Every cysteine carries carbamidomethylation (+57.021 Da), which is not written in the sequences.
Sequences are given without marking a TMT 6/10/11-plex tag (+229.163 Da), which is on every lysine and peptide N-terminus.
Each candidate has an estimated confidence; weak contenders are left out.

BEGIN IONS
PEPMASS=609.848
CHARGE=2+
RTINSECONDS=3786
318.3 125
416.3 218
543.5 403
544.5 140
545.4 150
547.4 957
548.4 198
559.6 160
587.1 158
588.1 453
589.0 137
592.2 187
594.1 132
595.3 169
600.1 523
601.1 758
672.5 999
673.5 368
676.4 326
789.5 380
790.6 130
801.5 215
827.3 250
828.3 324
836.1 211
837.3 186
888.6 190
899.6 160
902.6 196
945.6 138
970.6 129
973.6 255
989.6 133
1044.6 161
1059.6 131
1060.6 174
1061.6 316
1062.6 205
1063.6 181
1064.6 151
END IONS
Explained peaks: {"y5": 543.5, "y6 +E": 672.5, "y8 +TD": 888.6, "b3 +TTD": 547.4, "b4 +E": 676.4, "b5 +I": 789.5, "b6 +L": 902.6, "b7 +A": 973.6, "b8 +A": 1044.6, "a7": 945.6, "precursor-H2O++": 601.1, "y5 iso1": 544.5, "b3 iso1": 548.4, "y6 iso1": 673.5, "b5 iso1": 790.6}
Possible peptides:
  TTDEILAAR (99%)
Mods: only the fixed ones
Molecular formula: C49[13C]4H92N13[15N]O18
Calculated monoisotopic mass: 1217.6819 Da
Bond coverage: 7 of 8
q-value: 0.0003
Protein's organism: Synechococcus elongatus
Neutral mass: 1217.681 Da
Order not fixed by the main ion series: T2-D3

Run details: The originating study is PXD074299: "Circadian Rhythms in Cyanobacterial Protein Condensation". Sample species: Synechococcus elongatus PCC 7942 = FACHB-805. Sample conditions: strain: PCC 7942; time: dawn; extract: insoluble pellet fraction. Proteolysis was carried out with trypsin. Spectra were acquired by CID fragmentation; the instrument was Orbitrap Fusion Lumos. Fragment m/z values are accurate only to about 0.5.